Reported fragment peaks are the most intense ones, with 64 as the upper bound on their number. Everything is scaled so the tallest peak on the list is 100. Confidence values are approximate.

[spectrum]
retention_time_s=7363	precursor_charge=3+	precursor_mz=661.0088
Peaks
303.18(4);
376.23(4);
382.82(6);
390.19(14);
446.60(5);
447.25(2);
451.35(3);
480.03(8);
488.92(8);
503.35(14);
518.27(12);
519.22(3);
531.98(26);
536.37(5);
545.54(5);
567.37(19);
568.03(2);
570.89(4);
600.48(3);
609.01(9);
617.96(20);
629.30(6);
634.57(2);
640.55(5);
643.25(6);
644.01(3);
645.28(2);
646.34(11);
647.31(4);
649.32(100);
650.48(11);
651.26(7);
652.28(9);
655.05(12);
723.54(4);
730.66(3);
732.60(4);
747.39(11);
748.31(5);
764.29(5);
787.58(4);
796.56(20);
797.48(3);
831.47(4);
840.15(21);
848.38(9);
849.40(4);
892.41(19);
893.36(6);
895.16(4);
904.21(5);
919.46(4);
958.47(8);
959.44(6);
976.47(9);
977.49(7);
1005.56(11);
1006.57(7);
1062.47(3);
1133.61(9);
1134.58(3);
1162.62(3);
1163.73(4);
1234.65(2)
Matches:
  [+229.1629]-EEYLQIGATTQQSQR	0.99
Modifications: a TMT 6/10/11-plex tag on the N-terminus; Formula: C81[13C]4H138N23[15N]O30; Calculated mass: 1980.0115 Da; Precursor mass error: -3.5 ppm; Residues whose order the peaks leave open: E1-Q5, Q14-R15
Peak identities:
ion	m/z
y2	303.18
y3	390.19
y9++	488.92
b6++	503.35
y4	518.27
y4 iso1	519.22
b7++	531.98
b8++	567.37
b9-H2O++	609.01
b9++	617.96
y5-NH3	629.30
y5	646.34
y5 iso1	647.31
precursor-H2O+++	655.05
y6	747.39
y6 iso1	748.31
b12++	796.56
b13++	840.15
y7	848.38
y7 iso1	849.40
b5	892.41
b5 iso1	893.36
y8	919.46
y9-H2O	958.47
y9	976.47
y9 iso1	977.49
b6	1005.56
b6 iso1	1006.57
b7	1062.47
b8	1133.61
b8 iso1	1134.58
b9	1234.65

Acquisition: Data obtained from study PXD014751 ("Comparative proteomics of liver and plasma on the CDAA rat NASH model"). Sample organism: Rattus norvegicus. Conditions of this sample: strain: Han Wistar (RjHan:WI); time: 12 weeks on diet; diet: CDAA and CSAA animals mixed in one TMT plex. Proteolytic enzyme: trypsin. Fragmentation was carried out by CID, with Orbitrap Fusion Lumos as the instrument. Low-resolution MS/MS; allow 0.5 m/z on fragment masses.